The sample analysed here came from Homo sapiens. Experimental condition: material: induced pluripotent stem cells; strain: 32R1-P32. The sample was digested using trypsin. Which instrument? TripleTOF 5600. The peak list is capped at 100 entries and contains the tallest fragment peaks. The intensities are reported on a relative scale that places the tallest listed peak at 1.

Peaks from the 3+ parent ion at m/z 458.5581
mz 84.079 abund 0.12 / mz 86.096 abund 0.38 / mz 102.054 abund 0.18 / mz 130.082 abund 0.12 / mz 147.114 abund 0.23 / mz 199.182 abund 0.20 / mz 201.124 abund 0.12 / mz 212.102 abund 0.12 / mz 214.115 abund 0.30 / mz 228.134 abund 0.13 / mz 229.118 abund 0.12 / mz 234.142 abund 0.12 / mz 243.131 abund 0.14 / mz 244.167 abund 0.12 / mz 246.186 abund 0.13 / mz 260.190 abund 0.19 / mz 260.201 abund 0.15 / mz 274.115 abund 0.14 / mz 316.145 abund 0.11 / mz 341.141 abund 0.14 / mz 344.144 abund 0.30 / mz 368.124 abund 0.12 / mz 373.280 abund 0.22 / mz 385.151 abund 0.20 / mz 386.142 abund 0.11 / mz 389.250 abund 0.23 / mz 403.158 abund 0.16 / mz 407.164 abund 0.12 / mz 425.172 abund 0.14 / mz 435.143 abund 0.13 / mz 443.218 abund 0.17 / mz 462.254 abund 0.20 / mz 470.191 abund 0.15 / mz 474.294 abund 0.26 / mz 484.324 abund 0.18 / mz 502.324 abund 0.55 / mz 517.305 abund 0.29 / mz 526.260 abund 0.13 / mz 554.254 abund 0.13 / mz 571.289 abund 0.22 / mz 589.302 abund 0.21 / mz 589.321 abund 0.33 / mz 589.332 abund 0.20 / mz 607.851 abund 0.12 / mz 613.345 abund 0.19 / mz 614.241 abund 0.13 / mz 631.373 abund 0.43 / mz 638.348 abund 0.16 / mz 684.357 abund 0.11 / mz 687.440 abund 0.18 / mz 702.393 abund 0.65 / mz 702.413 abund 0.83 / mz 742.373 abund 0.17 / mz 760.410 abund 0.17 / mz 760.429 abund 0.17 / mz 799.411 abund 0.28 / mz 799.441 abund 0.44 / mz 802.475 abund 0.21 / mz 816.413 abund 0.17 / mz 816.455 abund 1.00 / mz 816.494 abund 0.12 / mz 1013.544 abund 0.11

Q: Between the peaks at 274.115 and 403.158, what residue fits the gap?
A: A residue mass of 129.043, that of glutamate (E), matches the observed gap of 129.043.

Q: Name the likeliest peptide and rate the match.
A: WSEPNEEELIK
Conf.: 0.99

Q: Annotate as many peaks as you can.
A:
m/z 84.08: K-NH3 immonium
m/z 86.10: L/I immonium
m/z 102.05: E immonium
m/z 147.11: y1
m/z 260.20: y2
m/z 274.12: b2
m/z 373.28: y3
m/z 385.15: b3-H2O
m/z 403.16: b3
m/z 470.19: int EPNE
m/z 502.32: y4
m/z 613.35: y5-H2O
m/z 631.37: y5
m/z 760.41: y6

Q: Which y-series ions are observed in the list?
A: y1, y2, y3, y4, y5 and y6.

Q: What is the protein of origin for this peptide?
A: Flap endonuclease 1 (FEN1, P39748), residues 298 to 308.